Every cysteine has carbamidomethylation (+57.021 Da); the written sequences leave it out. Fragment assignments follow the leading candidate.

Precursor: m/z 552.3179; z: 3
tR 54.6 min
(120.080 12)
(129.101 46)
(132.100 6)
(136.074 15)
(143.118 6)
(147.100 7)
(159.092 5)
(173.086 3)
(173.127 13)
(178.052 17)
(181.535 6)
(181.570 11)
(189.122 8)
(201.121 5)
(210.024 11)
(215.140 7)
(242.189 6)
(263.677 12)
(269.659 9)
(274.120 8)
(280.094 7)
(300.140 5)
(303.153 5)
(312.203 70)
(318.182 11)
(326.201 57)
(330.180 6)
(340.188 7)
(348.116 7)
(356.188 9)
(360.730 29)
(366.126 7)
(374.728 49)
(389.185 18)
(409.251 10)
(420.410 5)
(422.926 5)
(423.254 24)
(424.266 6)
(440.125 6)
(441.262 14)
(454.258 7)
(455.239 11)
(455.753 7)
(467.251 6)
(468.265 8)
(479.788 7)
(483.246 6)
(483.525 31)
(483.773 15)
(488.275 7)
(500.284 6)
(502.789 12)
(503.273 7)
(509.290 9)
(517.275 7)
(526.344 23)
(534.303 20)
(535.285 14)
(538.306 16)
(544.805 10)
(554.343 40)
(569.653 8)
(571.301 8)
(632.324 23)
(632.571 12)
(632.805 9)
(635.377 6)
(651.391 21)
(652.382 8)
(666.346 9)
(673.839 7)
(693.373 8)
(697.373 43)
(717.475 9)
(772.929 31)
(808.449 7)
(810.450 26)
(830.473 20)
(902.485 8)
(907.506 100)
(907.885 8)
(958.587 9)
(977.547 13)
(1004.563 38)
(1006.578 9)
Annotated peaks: 136.074 immonium Y, 143.118 a2, 215.140 y2, 326.201 b6(2+), 374.728 b7(2+), 423.254 b8(2+), 441.262 b4, 454.258 y7(2+), 479.788 b9(2+), 502.789 y8(2+), 517.275 y4-NH3, 526.344 a5, 534.303 y4, 554.343 b5, 651.391 b6, 693.373 internal PLYYR, 697.373 y5, 810.450 y6, 907.506 y7, 958.587 b9, 1004.563 y8
Leading candidate: GIRNLPPPLYYRPV [0.99]
Calculated mass: 1653.9355 Da | Protein: Proline-rich protein 27 (PRR27, Q6MZM9) | Organism: Homo sapiens | Residues whose order the peaks leave open: G1-N4, Y11-R12, P13-V14

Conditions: This sample is of Homo sapiens origin. Recorded for this sample: material: tear fluid; extract: endogenous peptides (10 kDa filtrate). No digest: the peptides were measured without adding a protease. The spectra come from Orbitrap Eclipse, and fragmentation was by HCD.